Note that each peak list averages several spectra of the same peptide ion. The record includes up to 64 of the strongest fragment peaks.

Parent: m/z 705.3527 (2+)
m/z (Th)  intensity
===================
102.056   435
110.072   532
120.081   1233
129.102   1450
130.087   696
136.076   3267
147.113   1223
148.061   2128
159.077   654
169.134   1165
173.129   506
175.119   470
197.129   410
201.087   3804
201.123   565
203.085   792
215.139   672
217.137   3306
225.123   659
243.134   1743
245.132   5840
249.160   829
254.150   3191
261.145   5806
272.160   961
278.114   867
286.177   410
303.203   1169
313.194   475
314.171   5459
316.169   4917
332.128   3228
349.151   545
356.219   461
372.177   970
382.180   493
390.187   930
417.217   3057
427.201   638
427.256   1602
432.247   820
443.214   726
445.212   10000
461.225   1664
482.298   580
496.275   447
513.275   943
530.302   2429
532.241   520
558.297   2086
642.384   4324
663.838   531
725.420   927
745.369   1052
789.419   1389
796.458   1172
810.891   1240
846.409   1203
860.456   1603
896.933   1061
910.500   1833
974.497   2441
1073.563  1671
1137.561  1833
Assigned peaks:
m/z 147.113: y1
m/z 303.203: y3
m/z 432.247: y4
m/z 642.384: y6
m/z 789.419: y7
m/z 860.456: y8
m/z 159.077: b2
m/z 272.160: b3
m/z 129.102: y1-H2O
m/z 130.087: y1-NH3
m/z 286.177: y3-NH3
m/z 725.420: y7-CH4SO
m/z 796.458: y8-CH4SO
m/z 254.150: b3-H2O
m/z 417.217: b4-H2O
m/z 532.241: b5-H2O
m/z 496.275: int(PLEGV)
m/z 102.056: Imm-E
m/z 136.076: Imm-Y
Possible identities: {"ASIYN[+0.9840]AM[+15.9949]PLEGVK": "99%"}
Modifications: deamidation on N5 and oxidation on M7; Formula: C62H100N14O21S; Calculated mass: 1408.6908 Da; Intensity explained: 25%; Protein match: Phosphoserine aminotransferase (serC, P23721); Protein positions: 336-348; Organism: Escherichia coli

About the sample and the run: Species sampled: Escherichia coli. Fragmented using HCD.